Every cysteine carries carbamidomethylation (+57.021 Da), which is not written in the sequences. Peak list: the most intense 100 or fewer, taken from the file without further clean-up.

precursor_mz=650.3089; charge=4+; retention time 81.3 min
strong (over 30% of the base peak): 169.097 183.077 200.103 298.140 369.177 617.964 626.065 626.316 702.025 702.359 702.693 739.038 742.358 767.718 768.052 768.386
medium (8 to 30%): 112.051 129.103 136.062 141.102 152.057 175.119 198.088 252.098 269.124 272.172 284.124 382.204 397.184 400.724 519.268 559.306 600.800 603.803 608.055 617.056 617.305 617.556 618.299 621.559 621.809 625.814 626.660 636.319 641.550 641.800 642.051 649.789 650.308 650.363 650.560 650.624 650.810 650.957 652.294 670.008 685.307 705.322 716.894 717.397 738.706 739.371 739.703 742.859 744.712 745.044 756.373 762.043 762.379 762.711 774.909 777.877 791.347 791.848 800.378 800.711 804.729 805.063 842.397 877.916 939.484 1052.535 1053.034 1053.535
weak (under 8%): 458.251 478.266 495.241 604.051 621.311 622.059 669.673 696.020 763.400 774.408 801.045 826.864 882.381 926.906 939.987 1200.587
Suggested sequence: AQS[+79.9663]QPESDKDHERPLPALSWAR
P(correct): 0.99
Other contenders: none
Calculated mass: 2597.2024 Da | Precursor error: +1.6 ppm | Bond coverage: 11 of 21 | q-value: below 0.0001 | Source protein: Membrane-associated phosphatidylinositol transfer protein 3 (PITPNM3, Q9BZ71) | Position in protein: 944-965 | Neutral mass: 2597.206 Da | Order not fixed by the main ion series: A1-Q2, S7-D8, H11-L15, P16-L18, S19-A21
What each peak is: 175.119 = y1; 183.077 = b2-NH3; 200.103 = b2; 269.124 = b3-H3PO4; 397.184 = b4-H3PO4; 400.724 = y7²⁺; 478.266 = y12³⁺; 519.268 = y4; 559.306 = y14³⁺; 625.814 = parent-H3PO4⁴⁺; 626.065 = parent-H3PO4⁴⁺+i; 626.316 = parent-H3PO4⁴⁺+2i; 626.660 = y16³⁺; 650.308 = parent⁴⁺; 650.560 = parent⁴⁺+i; 650.810 = parent⁴⁺+2i; 669.673 = y17³⁺; 670.008 = y17³⁺+i; 702.025 = y18³⁺; 702.359 = y18³⁺+i; 702.693 = y18³⁺+2i; 716.894 = y12²⁺; 717.397 = y12²⁺+i; 744.712 = y19³⁺; 745.044 = y19³⁺+i; 774.408 = y13²⁺; 774.909 = y13²⁺+i; 800.378 = y20³⁺; 800.711 = y20³⁺+i; 801.045 = y20³⁺+2i; 939.484 = y16²⁺; 939.987 = y16²⁺+i; 1052.535 = y18²⁺; 1053.034 = y18²⁺+i; 1053.535 = y18²⁺+2i

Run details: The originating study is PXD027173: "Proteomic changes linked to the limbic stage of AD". The specimen is from Homo sapiens. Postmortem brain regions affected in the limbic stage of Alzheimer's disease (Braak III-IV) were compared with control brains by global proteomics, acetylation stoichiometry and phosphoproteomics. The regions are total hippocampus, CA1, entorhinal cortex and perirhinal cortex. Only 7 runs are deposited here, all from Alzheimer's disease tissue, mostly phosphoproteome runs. Experimental condition: material: brain tissue, entorhinal cortex; clinical group: Alzheimer's disease (Braak stage III-IV); extract: Fe(III)-IMAC phosphopeptide enrichment. The enzyme used for digestion was trypsin. Run on Q Exactive HF, fragmented with HCD.